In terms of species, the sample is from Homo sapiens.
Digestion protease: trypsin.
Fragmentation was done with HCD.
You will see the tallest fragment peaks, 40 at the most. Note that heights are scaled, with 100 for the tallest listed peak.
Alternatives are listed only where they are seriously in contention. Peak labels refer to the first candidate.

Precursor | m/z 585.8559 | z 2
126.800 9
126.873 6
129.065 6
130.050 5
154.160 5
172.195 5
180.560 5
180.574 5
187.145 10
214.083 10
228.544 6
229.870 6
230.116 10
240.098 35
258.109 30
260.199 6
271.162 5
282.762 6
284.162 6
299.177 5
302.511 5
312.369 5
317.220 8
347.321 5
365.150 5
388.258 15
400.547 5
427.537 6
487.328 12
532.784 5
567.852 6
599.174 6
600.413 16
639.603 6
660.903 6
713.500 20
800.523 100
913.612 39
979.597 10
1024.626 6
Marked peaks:
129.065 → a1+
230.116 → a2+
240.098 → b2-H2O+
258.109 → b2+
260.199 → y2+
317.220 → y3+
388.258 → y4+
487.328 → y5+
600.413 → y6+
713.500 → y7+
800.523 → y8+
913.612 → y9+
Interpretation: (+42.01)-NTISLLVAGLK (secure)
Formula: C53H95N13O16 | Share of listed intensity explained: 63% | Bond coverage: 8 of 10